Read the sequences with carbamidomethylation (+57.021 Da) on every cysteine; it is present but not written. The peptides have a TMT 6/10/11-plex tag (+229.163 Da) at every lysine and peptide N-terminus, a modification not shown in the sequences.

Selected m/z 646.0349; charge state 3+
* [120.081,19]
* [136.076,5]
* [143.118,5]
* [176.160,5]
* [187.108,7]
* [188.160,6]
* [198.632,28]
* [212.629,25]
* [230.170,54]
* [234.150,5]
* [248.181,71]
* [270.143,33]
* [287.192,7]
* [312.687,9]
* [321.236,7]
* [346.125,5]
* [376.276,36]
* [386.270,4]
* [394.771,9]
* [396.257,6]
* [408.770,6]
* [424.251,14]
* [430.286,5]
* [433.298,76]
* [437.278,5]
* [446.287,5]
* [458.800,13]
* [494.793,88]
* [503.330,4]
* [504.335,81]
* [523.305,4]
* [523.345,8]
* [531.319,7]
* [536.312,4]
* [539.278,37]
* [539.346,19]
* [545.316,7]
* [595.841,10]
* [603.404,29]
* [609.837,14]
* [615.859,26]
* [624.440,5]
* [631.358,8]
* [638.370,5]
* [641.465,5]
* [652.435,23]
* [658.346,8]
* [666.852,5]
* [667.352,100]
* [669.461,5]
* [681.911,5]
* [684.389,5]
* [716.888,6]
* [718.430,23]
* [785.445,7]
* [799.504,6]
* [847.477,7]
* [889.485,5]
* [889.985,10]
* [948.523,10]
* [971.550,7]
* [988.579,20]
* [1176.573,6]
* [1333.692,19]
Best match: RLGIFGDTEDVAGK
Estimated confidence: 99%
Modifications: only the fixed ones
Elemental formula: C80[13C]8H144N20[15N]2O26
Error: -0.1 ppm
Intensity explained: 62%
Backbone bonds with an ion: 11 of 13
Source protein: Sarcoplasmic/endoplasmic reticulum calcium ATPase 3 (ATP2A3, Q93084)
Protein's organism: Homo sapiens
Measured neutral mass: 1935.083 Da
Matched peaks: 120.081 is imm F | 230.170 is intact tag | 346.125 is internal DTE | 376.276 is y1 | 386.270 is b1 | 408.770 is b5++ | 433.298 is y2 | 437.278 is b6++ | 494.793 is b7++ | 504.335 is y3 | 536.312 is b8-H2O++ | 539.346 is b3-NH3 | 545.316 is b8++ | 603.404 is y4 | 609.837 is b9++ | 641.465 is a4 | 652.435 is b4-NH3 | 658.346 is b10-H2O++ | 667.352 is b10++ | 669.461 is b4 | 716.888 is b11++ | 718.430 is y5 | 799.504 is b5-NH3 | 847.477 is y6 | 948.523 is y7 | 971.550 is b7-NH3 | 988.579 is b7 | 1333.692 is b10

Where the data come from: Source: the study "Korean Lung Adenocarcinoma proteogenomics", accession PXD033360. Taxon: Homo sapiens. Experimental condition: material: lung tissue; clinical group: never-smoker lung adenocarcinoma without EGFR or ALK alteration; extract: tryptic peptides, high-pH reversed-phase fraction, global proteome; fraction: 7. Digest: trypsin. For these measurements the instrument was Q Exactive and fragmentation was done by HCD.